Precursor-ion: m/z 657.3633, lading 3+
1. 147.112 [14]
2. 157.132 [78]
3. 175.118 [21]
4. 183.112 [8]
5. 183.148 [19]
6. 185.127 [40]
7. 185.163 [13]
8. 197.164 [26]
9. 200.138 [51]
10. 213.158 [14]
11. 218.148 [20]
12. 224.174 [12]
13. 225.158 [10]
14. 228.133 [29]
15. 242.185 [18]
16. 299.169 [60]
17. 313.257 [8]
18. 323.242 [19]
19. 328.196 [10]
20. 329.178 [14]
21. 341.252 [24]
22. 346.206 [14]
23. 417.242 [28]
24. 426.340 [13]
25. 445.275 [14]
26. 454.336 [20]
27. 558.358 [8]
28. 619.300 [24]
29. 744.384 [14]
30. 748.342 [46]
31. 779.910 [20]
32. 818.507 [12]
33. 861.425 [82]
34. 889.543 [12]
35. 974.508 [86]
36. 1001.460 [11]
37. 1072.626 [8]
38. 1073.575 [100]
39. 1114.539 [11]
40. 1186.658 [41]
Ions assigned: 147.112 [y1 +K] | 218.148 [y2 +A] | 346.206 [y3 +Q] | 445.275 [y4 +V] | 558.358 [y5 +L] | 818.507 [y7 +FL] | 889.543 [y8 +A] | 744.384 [y14^2+] | 779.910 [y15^2+ +A] | 185.127 [b2 +AI] | 299.169 [b3 +N] | 200.138 [y2-H2O] | 328.196 [y3-H2O] | 329.178 [y3-NH3] | 157.132 [a2]
Sequence: AINIAGETSSHAFLLVQAK (secure)
Mods: none; Calculated monoisotopic mass: 1969.0633 Da; Matched intensity: 36%; Bond coverage: 11 of 18; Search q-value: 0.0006; Neutral mass: 1969.068 Da; Residues the ladder does not order: A1-I2, G6-H11, F13-L14

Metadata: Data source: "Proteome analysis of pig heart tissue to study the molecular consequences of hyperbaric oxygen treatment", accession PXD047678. The sample originates from Sus scrofa domesticus. The protease used was trypsin. Note that the data were acquired on Q Exactive with HCD fragmentation.